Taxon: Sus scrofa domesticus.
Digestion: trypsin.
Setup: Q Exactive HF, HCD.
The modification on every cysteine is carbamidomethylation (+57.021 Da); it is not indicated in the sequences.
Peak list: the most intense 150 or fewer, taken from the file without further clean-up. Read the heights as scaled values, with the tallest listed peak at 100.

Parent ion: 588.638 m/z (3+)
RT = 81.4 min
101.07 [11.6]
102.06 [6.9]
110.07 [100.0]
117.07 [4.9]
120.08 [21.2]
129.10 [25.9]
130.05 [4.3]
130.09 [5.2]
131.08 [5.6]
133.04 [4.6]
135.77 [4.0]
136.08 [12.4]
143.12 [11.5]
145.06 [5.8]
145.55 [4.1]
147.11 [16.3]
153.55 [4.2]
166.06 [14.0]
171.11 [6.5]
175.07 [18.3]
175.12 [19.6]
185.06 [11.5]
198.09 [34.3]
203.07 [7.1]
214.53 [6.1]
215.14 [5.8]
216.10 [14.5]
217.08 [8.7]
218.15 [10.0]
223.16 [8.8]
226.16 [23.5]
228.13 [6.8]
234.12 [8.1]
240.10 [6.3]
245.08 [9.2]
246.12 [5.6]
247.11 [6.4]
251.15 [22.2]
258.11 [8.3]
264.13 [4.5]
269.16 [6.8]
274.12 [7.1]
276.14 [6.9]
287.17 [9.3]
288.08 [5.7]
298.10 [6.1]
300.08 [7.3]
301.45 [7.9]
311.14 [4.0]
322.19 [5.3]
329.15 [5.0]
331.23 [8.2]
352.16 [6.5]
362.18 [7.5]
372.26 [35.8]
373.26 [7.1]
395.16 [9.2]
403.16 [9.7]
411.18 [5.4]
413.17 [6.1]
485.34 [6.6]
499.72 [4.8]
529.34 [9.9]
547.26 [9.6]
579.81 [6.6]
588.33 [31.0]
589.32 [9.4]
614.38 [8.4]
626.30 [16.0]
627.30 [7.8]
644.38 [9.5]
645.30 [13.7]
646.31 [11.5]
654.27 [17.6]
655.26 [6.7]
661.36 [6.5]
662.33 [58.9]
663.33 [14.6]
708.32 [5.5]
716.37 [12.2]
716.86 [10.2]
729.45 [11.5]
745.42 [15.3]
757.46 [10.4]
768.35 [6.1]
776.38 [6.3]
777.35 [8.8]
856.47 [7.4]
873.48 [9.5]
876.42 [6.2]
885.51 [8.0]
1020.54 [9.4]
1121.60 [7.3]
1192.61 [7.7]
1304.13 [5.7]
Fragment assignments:
147.11  y1+ +K
372.26  y3+ +PK
485.34  y4+ +L
614.38  y5+ +E
745.42  y6+ +M
873.48  y7+ +Q
1020.54  y8+ +F
1121.60  y9+ +T
145.06  b2+ +GS
216.10  b3+ +A
129.10  y1-H2O+
130.09  y1-NH3+
856.47  y7-NH3+
716.37  y12-H2O++
716.86  y12-NH3++
198.09  b3-H2O+
117.07  a2+
101.07  imm(Q)
102.06  imm(E)
120.08  imm(F)
373.26  y3+ M+1
ID: GSAVQEATFQMELPKK
ID confidence: 99%
PTMs: none | Monoisotopic mass: 1762.8924 Da | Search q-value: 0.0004 | Order not shown by the fragments: G1-S2, V4-A7, P14-K15